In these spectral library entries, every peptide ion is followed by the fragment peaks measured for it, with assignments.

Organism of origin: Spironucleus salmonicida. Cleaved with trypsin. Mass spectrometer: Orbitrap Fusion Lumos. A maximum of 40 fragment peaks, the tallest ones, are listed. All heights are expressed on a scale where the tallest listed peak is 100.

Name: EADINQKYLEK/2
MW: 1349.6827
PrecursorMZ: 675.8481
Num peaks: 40
129.102 20 y1-H2O
130.086 16 y1-NH3
147.112 27 y1
173.092 22 a2
183.076 18 b2-H2O
201.122 17
240.133 9
258.144 28 y2-H2O
276.155 35 y2
298.102 47 b3-H2O
316.113 53 b3
383.191 26
389.238 23 y3
401.202 8
484.726 24
493.655 19
495.681 7
514.486 17
518.294 29 y8++
518.459 26
533.426 22
543.091 17
552.303 32 y4
575.807 30 y9++
583.392 39
595.378 71
639.789 20
666.840 100 prec-H2O++
680.395 30 y5
776.393 18
808.452 20 y6
832.387 7
905.473 26 y7-NH3
922.498 70 y7
945.442 9
962.463 8 b8
971.492 9
971.581 9
1035.576 17 y8
1150.608 16 y9
Confidence: very high

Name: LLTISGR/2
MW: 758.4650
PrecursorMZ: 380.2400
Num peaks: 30
122.081 7
158.093 4 y1-NH3
175.119 3 y1
187.144 7 int. LT-CO
199.181 30 a2
215.114 1 y2-NH3
215.139 3 int. LT
227.175 8 b2
232.141 2 y2
258.005 2
258.151 2 y5-H2O++
302.146 8 y3-NH3
310.212 2 b3-H2O
314.692 4 y6-H2O++
319.173 16 y3
328.223 2 b3
328.690 2
371.234 2 prec-H2O++
432.257 17 y4
489.279 5
498.268 1
515.294 3 y5-H2O
516.279 1 y5-NH3
533.305 100 y5
543.289 12
559.343 1
573.335 1
587.386 1
628.377 9 y6-H2O
646.387 16 y6
Confidence: very high